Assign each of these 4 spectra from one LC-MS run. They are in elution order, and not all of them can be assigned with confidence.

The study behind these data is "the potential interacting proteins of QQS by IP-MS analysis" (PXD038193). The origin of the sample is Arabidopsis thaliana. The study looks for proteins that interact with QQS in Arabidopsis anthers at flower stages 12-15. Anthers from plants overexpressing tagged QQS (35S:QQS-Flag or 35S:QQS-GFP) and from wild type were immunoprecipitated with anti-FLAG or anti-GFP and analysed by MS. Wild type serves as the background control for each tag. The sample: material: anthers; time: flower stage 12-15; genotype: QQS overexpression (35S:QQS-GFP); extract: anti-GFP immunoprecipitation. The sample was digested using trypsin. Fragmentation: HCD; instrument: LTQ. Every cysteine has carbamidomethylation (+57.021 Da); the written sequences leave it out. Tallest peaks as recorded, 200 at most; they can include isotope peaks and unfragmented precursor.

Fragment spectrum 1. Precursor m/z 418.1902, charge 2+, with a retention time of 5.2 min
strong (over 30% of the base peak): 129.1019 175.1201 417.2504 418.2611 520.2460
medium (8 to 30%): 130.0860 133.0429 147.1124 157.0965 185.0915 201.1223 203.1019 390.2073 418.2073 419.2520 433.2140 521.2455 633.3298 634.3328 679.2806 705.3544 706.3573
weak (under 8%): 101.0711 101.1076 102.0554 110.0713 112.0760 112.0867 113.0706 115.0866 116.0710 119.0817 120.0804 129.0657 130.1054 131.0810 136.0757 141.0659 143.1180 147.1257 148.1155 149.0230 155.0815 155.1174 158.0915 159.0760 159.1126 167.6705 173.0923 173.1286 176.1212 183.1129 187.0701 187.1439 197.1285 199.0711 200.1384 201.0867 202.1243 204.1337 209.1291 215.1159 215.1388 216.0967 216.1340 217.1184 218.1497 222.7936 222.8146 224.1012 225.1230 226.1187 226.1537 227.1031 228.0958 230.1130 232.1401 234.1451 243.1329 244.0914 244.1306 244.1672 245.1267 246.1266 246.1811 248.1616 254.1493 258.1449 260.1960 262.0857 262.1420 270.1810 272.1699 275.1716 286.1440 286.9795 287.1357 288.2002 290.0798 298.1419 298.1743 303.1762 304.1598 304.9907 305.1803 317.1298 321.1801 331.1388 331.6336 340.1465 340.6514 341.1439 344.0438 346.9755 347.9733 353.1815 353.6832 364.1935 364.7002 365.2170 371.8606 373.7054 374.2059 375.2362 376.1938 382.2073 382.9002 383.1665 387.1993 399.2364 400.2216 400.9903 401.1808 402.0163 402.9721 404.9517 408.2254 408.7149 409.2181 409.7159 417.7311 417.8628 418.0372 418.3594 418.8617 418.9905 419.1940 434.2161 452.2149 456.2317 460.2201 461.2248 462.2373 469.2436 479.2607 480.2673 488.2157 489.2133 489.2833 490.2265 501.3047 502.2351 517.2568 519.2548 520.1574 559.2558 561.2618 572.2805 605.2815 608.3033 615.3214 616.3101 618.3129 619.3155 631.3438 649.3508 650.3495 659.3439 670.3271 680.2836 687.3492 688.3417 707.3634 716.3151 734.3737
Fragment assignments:
y1 +R: 175.1201
y3 +GA: 303.1762
y4 +S: 390.2073
y5 +E: 519.2548
y6 +C: 679.2806
y6²⁺: 340.1465
b2 +GV: 157.0965
b3 +C: 317.1298
y1-NH3: 158.0915
y6-H2O²⁺: 331.1388
y6-NH3²⁺: 331.6336
a2: 129.1019
SGA internal: 216.0967
Imm-E: 102.0554
Imm-R-NH3: 112.0867
Imm-C(cam): 133.0429
a2 isotope: 130.1054
y1 isotope: 176.1212
y6²⁺ isotope: 340.6514
y6 isotope: 680.2836
Best match: GVCESGAR, weak, 60%
Likely interfering peptide: KPENFAK [z=2] - y1 147.1124, y2 218.1497, b2 226.1537, y3 365.2170, y4 479.2607, y5 608.3033, b5 616.3101, y6 705.3544

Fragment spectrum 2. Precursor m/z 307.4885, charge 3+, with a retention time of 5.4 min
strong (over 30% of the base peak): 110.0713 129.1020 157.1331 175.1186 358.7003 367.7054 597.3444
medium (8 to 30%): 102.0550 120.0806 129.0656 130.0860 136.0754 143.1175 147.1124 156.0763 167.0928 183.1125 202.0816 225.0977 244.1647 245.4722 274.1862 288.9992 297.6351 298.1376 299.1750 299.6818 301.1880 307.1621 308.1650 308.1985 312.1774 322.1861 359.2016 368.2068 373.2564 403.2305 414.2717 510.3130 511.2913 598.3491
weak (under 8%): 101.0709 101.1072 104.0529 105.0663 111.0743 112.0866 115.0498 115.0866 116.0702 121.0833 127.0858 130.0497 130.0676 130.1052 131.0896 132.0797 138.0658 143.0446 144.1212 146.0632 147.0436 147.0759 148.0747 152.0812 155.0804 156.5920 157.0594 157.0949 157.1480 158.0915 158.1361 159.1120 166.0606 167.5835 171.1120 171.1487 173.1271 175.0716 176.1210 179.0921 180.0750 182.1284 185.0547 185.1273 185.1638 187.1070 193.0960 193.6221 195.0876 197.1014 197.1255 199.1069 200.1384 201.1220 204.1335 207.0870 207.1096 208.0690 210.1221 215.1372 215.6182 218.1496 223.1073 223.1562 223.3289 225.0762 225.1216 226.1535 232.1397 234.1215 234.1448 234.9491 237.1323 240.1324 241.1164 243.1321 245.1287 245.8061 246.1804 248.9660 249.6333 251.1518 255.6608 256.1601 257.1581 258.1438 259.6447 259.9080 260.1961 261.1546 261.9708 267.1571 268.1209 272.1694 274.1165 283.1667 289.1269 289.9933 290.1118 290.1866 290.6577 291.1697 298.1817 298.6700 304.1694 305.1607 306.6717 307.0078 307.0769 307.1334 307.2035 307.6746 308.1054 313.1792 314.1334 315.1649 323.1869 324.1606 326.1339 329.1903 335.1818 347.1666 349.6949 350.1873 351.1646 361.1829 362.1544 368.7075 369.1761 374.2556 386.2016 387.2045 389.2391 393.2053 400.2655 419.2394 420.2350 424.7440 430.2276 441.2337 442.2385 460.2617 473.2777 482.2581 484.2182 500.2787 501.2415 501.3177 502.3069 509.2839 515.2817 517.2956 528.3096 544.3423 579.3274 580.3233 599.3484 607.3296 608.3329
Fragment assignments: nothing assigned
Best match: no peptide assigned

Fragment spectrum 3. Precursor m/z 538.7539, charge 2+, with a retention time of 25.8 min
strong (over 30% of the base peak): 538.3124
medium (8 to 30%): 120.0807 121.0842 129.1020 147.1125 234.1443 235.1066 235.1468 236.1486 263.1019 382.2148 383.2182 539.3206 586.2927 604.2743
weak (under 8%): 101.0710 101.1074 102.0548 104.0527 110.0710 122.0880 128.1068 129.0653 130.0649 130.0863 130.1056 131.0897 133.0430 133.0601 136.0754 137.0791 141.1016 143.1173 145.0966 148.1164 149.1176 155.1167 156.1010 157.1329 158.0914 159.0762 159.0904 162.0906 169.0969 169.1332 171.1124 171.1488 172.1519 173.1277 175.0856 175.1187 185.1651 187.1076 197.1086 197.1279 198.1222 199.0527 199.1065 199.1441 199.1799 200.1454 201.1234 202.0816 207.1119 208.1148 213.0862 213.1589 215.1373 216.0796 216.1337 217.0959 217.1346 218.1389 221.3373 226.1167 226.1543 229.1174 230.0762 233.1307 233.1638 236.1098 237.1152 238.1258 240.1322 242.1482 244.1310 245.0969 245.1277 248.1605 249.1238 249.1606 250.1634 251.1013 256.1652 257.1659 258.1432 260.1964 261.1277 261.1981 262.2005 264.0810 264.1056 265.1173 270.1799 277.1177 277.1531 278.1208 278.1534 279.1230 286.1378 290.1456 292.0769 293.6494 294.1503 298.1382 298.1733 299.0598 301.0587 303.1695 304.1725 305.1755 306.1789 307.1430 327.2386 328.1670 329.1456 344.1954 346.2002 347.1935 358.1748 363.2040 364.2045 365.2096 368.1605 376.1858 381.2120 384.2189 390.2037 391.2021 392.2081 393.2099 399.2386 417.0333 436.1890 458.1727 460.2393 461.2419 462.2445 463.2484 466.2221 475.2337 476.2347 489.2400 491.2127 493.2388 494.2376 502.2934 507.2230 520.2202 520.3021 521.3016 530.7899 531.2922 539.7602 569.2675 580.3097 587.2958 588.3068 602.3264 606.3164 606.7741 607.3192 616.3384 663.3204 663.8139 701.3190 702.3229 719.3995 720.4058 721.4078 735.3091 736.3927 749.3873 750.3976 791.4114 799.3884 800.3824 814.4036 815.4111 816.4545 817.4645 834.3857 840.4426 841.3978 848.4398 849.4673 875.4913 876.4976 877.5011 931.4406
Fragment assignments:
y1 +R: 175.1187
y2 +D: 290.1456
y4 +AQ: 489.2400
y5 +P: 586.2927
y5²⁺: 293.6494
y6 +D: 701.3190
y7 +L: 814.4036
b2 +DF: 263.1019
b3 +L: 376.1858
b4 +D: 491.2127
y1-NH3: 158.0914
y5-NH3: 569.2675
b3-H2O: 358.1748
a2: 235.1066
Imm-Q: 101.0710
Imm-F: 120.0807
a2 isotope: 236.1098
a2 2nd isotope: 237.1152
b2 isotope: 264.1056
y5²⁺ isotope: 294.1503
y5 isotope: 587.2958
y6 isotope: 702.3229
y7 isotope: 815.4111
Best match: DFLDPAQDR, moderate, 65%

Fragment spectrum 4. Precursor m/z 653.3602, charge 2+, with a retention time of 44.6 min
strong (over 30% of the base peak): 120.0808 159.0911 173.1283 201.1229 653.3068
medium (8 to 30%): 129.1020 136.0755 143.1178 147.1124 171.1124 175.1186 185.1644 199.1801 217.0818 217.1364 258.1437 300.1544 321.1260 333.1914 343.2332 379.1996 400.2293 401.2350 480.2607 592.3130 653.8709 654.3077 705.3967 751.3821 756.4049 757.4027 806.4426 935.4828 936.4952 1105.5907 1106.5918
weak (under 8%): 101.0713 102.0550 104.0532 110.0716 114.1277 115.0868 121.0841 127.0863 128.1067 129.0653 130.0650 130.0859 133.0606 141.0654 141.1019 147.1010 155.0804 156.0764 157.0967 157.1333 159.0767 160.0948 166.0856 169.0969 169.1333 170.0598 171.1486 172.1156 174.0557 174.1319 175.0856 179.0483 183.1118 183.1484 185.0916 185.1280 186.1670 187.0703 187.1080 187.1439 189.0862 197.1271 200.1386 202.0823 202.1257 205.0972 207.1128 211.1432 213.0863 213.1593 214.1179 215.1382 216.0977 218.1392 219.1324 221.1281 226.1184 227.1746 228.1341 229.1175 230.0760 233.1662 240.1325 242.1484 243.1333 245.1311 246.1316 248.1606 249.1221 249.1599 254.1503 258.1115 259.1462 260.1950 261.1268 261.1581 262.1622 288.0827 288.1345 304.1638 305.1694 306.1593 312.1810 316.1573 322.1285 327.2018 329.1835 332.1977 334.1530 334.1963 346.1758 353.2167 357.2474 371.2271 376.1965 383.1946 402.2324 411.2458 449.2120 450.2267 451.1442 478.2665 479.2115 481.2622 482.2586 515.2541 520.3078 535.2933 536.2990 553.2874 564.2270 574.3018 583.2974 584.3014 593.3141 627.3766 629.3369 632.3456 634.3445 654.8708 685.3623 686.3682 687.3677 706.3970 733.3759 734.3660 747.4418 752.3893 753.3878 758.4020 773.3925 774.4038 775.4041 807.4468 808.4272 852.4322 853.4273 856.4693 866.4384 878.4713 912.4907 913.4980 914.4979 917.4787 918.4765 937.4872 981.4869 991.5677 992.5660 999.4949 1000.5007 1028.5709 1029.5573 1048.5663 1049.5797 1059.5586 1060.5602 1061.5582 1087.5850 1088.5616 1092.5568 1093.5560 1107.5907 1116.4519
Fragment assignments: nothing assigned
Best match: no reliable match
Seems to contain ions of: MIFGVAGIDPQR [z=2] - y1 175.1186, b2 245.1311, y3 400.2293, y4 515.2541, y6 685.3623, y7 756.4049, y9 912.4907, y10 1059.5586